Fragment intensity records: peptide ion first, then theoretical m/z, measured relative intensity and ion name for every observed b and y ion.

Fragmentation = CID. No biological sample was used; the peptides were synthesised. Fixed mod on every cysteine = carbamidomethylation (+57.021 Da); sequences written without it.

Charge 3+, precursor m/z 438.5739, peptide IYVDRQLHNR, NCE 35
• 145.085 (1) = y2++
• 175.119 (1) = y1
• 213.614 (1) = y3++
• 270.156 (1) = y4++
• 277.155 (7) = b2
• 289.162 (1) = y2
• 324.179 (1) = b5++
• 334.185 (1) = y5++
• 376.223 (1) = b3
• 388.208 (1) = b6++
• 412.236 (9) = y6++
• 426.221 (4) = y3
• 444.751 (1) = b7++
• 469.749 (9) = y7++
• 491.250 (1) = b4
• 513.280 (1) = b8++
• 519.284 (100) = y8++
• 539.305 (1) = y4
• 570.301 (1) = b9++
• 600.815 (49) = y9++
• 647.351 (1) = b5
• 667.363 (1) = y5
• 775.410 (1) = b6
• 823.465 (1) = y6
• 888.494 (1) = b7

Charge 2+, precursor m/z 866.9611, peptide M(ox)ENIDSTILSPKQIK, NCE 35
• 260.197 (2) = y2
• 277.085 (4) = b2
• 388.255 (4) = y3
• 391.128 (10) = b3
• 407.263 (1) = y7++
• 504.212 (14) = b4
• 514.329 (1) = y9++
• 516.350 (4) = y4
• 557.845 (2) = y10++
• 613.403 (52) = y5
• 615.359 (4) = y11++
• 619.239 (19) = b5
• 671.901 (3) = y12++
• 673.337 (1) = b12++
• 700.435 (72) = y6
• 706.271 (4) = b6
• 728.922 (20) = y13++
• 737.366 (4) = b13++
• 793.443 (6) = y14++
• 793.908 (6) = b14++
• 807.319 (5) = b7
• 813.519 (100) = y7
• 920.403 (7) = b8
• 926.603 (19) = y8
• 1027.651 (12) = y9
• 1033.487 (12) = b9
• 1114.683 (43) = y10
• 1120.519 (9) = b10
• 1217.572 (1) = b11
• 1229.710 (32) = y11
• 1342.794 (6) = y12
• 1345.667 (2) = b12
• 1456.837 (6) = y13
• 1473.725 (4) = b13
• 1585.880 (1) = y14
• 1586.809 (5) = b14

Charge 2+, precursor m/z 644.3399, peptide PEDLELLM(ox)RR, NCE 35
• 227.103 (8) = b2
• 331.220 (6) = y2
• 342.130 (14) = b3
• 352.715 (6) = y5++
• 417.237 (3) = y6++
• 455.214 (6) = b4
• 473.779 (100) = y7++
• 478.255 (8) = y3
• 531.292 (83) = y8++
• 557.284 (7) = b9++
• 584.256 (20) = b5
• 591.340 (17) = y4
• 595.814 (12) = y9++
• 697.340 (7) = b6
• 704.424 (15) = y5
• 810.424 (4) = b7
• 946.550 (2) = y7
• 957.460 (3) = b8
• 1061.577 (1) = y8
• 1113.561 (14) = b9
• 1190.620 (1) = y9

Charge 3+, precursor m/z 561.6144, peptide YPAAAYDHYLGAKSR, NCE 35
• 175.119 (1) = y1
• 231.145 (1) = y4++
• 261.123 (12) = b2
• 262.151 (4) = y2
• 316.198 (3) = y6++
• 332.160 (7) = b3
• 390.246 (2) = y3
• 397.730 (7) = y7++
• 403.198 (6) = b4
• 445.196 (12) = b8++
• 461.283 (4) = y4
• 466.259 (27) = y8++
• 474.235 (9) = b5
• 518.305 (29) = y5
• 523.773 (12) = y9++
• 526.727 (21) = b9++
• 583.269 (5) = b10++
• 605.304 (22) = y10++
• 611.780 (2) = b11++
• 631.389 (19) = y6
• 637.298 (2) = b6
• 640.823 (58) = y11++
• 647.299 (2) = b12++
• 676.341 (56) = y12++
• 711.860 (100) = y13++
• 752.325 (9) = b7
• 754.862 (2) = b14++
• 760.386 (52) = y14++
• 794.452 (7) = y7
• 889.384 (8) = b8
• 931.511 (3) = y8
• 1046.538 (1) = y9
• 1052.447 (1) = b9
• 1209.601 (1) = y10
• 1280.638 (1) = y11
• 1293.590 (1) = b12

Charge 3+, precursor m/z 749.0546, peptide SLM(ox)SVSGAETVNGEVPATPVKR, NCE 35
• 250.171 (1) = y4++
• 303.214 (1) = y2
• 336.214 (22) = y6++
• 348.159 (2) = b3
• 402.282 (2) = y3
• 434.274 (6) = y8++
• 435.191 (6) = b4
• 499.335 (5) = y4
• 527.306 (2) = y10++
• 534.259 (5) = b5
• 584.328 (7) = y11++
• 600.383 (1) = y5
• 621.291 (3) = b6
• 633.862 (6) = y12++
• 671.420 (1) = y6
• 678.313 (1) = b7
• 684.386 (4) = y13++
• 768.473 (3) = y7
• 784.426 (4) = y15++
• 812.936 (24) = y16++
• 856.452 (100) = y17++
• 867.541 (1) = y8
• 878.392 (2) = b9
• 905.987 (9) = y18++
• 949.503 (32) = y19++
• 979.440 (1) = b10
• 996.584 (1) = y9
• 1023.020 (21) = y20++
• 1036.022 (1) = b21++
• 1053.605 (1) = y10
• 1078.509 (1) = b11
• 1079.562 (1) = y21++
• 1167.648 (1) = y11
• 1192.551 (1) = b12
• 1266.716 (1) = y12
• 1367.764 (1) = y13
• 1378.615 (1) = b14
• 1477.684 (1) = b15
• 1496.807 (1) = y14

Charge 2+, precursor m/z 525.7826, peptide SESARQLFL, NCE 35
• 217.082 (13) = b2
• 266.130 (1) = b5++
• 279.170 (48) = y2
• 304.114 (3) = b3
• 330.159 (1) = b6++
• 374.229 (1) = y6++
• 375.151 (1) = b4
• 386.701 (5) = b7++
• 392.254 (4) = y3
• 417.745 (7) = y7++
• 460.235 (100) = b8++
• 482.267 (6) = y8++
• 520.313 (1) = y4
• 531.252 (2) = b5
• 659.311 (6) = b6
• 676.414 (5) = y5
• 747.451 (4) = y6
• 772.395 (78) = b7
• 834.483 (30) = y7
• 919.463 (16) = b8

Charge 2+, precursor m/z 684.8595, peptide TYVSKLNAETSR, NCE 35
• 262.151 (2) = y2
• 265.118 (24) = b2
• 339.164 (1) = y6++
• 363.199 (10) = y3
• 364.187 (10) = b3
• 439.243 (1) = b8++
• 451.219 (8) = b4
• 459.754 (11) = y8++
• 492.241 (9) = y4
• 503.270 (32) = y9++
• 552.804 (68) = y10++
• 554.288 (1) = b10++
• 563.278 (15) = y5
• 579.314 (6) = b5
• 634.336 (10) = y11++
• 677.321 (54) = y6
• 692.398 (11) = b6
• 790.405 (100) = y7
• 806.441 (6) = b7
• 877.478 (4) = b8
• 918.500 (27) = y8
• 1005.532 (67) = y9
• 1006.520 (27) = b9
• 1104.601 (22) = y10
• 1107.568 (2) = b10
• 1194.600 (1) = b11
• 1267.664 (1) = y11

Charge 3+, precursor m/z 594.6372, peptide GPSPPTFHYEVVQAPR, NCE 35
• 175.119 (1) = y1
• 236.137 (1) = y4++
• 242.114 (5) = b3
• 272.172 (1) = y2
• 285.672 (1) = y5++
• 335.206 (1) = y6++
• 339.166 (1) = b4
• 343.209 (4) = y3
• 399.727 (1) = y7++
• 411.201 (1) = b8++
• 436.219 (1) = b5
• 471.267 (13) = y4
• 481.259 (1) = y8++
• 492.732 (1) = b9++
• 537.267 (1) = b6
• 549.788 (1) = y9++
• 557.254 (3) = b10++
• 570.336 (8) = y5
• 606.788 (2) = b11++
• 623.322 (1) = y10++
• 656.322 (8) = b12++
• 669.404 (5) = y6
• 673.846 (6) = y11++
• 684.335 (1) = b7
• 720.351 (4) = b13++
• 722.373 (42) = y12++
• 755.870 (2) = b14++
• 770.899 (100) = y13++
• 798.447 (2) = y7
• 804.396 (1) = b15++
• 814.415 (59) = y14++
• 821.394 (1) = b8
• 862.941 (1) = y15++
• 961.510 (1) = y8
• 984.457 (1) = b9
• 1098.569 (1) = y9
• 1113.500 (1) = b10
• 1212.568 (1) = b11
• 1311.637 (1) = b12
• 1346.685 (1) = y11
• 1443.738 (1) = y12

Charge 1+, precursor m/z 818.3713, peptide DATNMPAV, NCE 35
• 286.176 (13) = y3
• 288.119 (1) = b3
• 402.162 (4) = b4
• 417.217 (7) = y4
• 531.260 (3) = y5
• 533.202 (100) = b5
• 630.255 (5) = b6
• 632.307 (4) = y6
• 701.292 (15) = b7
• 703.344 (1) = y7

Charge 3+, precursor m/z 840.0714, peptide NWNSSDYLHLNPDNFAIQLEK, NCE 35
• 259.153 (1) = y4++
• 276.155 (2) = y2
• 301.130 (63) = b2
• 351.213 (1) = y6++
• 389.239 (7) = y3
• 415.172 (10) = b3
• 424.747 (1) = y7++
• 481.769 (2) = y8++
• 502.204 (16) = b4
• 517.298 (19) = y4
• 539.282 (1) = y9++
• 559.239 (6) = b9++
• 587.809 (57) = y10++
• 589.237 (7) = b5
• 630.382 (18) = y5
• 644.830 (7) = y11++
• 672.802 (47) = b11++
• 701.372 (45) = y12++
• 701.419 (45) = y6
• 704.263 (10) = b6
• 778.842 (10) = b13++
• 848.488 (18) = y7
• 867.327 (4) = b7
• 909.398 (18) = b15++
• 944.916 (6) = b16++
• 962.531 (40) = y8
• 980.411 (8) = b8
• 1001.458 (11) = b17++
• 1077.557 (8) = y9
• 1117.470 (7) = b9
• 1174.610 (100) = y10
• 1202.582 (3) = y20++
• 1230.554 (5) = b10
• 1288.653 (22) = y11
• 1344.597 (25) = b11
• 1401.737 (8) = y12
• 1538.796 (3) = y13
• 1556.676 (1) = b13
• 1651.880 (1) = y14
• 1817.788 (1) = b15
• 1888.825 (1) = b16

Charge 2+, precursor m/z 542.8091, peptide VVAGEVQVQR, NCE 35
• 175.119 (6) = y1
• 199.144 (22) = b2
• 270.181 (9) = b3
• 303.178 (16) = y2
• 315.190 (1) = y5++
• 327.203 (3) = b4
• 379.711 (1) = y6++
• 402.246 (22) = y3
• 408.222 (2) = y7++
• 443.741 (71) = y8++
• 456.245 (22) = b5
• 493.275 (8) = y9++
• 530.305 (35) = y4
• 555.314 (11) = b6
• 629.373 (41) = y5
• 683.372 (13) = b7
• 758.416 (10) = y6
• 782.441 (13) = b8
• 815.437 (35) = y7
• 886.474 (100) = y8
• 910.499 (12) = b9
• 985.543 (1) = y9